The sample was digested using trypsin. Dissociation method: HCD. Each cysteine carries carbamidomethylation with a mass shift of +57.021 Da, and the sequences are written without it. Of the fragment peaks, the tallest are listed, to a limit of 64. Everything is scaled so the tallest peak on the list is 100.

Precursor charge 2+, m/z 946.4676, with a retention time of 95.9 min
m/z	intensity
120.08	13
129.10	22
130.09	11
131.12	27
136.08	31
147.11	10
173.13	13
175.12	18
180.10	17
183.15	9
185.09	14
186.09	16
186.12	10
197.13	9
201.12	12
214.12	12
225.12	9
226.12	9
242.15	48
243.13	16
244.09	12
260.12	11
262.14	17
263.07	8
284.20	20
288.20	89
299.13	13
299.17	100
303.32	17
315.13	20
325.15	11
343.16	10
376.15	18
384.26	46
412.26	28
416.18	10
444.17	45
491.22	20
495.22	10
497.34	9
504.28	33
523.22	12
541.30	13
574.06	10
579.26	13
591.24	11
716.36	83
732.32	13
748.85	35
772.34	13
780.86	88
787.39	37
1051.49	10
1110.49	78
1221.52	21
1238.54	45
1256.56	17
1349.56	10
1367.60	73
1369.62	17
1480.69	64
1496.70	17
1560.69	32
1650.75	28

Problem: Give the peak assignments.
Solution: 175.12 y(1) | 288.20 y(2) | 504.28 y(4) | 716.36 y(6) | 787.39 y(7) | 1110.49 y(9) | 1238.54 y(10) | 1367.60 y(11) | 1480.69 y(12) | 1650.75 y(14) | 242.15 b(2) | 299.17 b(3) | 412.26 b(4) | 1221.52 y(10)-NH3 | 1349.56 y(11)-H2O | 732.32 y(12)-NH3 2+ | 225.12 b(2)-NH3 | 384.26 a(4) | 186.09 int QG | 243.13 int LE | 284.20 int GIL | 136.08 immonium Y

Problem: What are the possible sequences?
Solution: {"LQGILEQYCAPDTDIR": "secure, 99%"}

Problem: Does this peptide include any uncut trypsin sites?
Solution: None were missed.